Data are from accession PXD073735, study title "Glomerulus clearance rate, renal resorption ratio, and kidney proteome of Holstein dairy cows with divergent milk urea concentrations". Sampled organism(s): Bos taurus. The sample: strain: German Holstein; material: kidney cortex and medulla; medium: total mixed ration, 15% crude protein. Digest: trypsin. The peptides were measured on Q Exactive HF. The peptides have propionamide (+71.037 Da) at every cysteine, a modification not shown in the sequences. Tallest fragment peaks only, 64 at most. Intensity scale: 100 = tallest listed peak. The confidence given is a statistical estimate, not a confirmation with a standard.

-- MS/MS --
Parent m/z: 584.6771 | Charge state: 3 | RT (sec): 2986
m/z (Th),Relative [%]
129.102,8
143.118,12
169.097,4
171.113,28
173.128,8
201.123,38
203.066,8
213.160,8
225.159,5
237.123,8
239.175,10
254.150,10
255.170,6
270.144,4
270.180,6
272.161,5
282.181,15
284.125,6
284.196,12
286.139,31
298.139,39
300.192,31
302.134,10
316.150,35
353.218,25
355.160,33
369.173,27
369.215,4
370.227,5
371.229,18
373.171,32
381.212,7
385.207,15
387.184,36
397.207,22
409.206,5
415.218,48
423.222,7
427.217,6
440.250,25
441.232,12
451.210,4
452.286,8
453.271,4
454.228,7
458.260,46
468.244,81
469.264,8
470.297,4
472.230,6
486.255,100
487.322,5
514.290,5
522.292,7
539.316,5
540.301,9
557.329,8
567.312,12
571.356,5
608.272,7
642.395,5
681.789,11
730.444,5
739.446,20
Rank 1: GKPVNSLFVAPAVTPVR
Reliability: toss-up
Alternative assignments: nothing close
Precursor neutral mass: 1751.009 Da
What each peak is:
y7: 739.446
y5: 571.356
y6: 642.395
y7++: 370.227
b2-NH3: 169.097